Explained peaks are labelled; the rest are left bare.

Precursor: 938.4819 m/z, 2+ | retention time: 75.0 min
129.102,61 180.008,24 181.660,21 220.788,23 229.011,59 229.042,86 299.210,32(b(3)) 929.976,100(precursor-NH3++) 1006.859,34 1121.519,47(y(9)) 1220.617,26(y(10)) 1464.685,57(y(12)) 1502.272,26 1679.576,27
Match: KGLIDEVNQDFTNRIN (probable, 90%)
PTMs: none; Monoisotopic mass: 1874.9486 Da; Explained intensity: 42%; Cleavages seen: 4 of 15; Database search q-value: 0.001; Species: Homo sapiens

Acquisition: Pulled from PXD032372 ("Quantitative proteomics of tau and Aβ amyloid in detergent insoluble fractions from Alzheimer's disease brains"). The sample was sourced from Homo sapiens. Sample details: material: frontal cortex; clinical group: Alzheimer's disease. For digestion, Lys-N was used. Spectra were recorded on Orbitrap Eclipse using HCD fragmentation.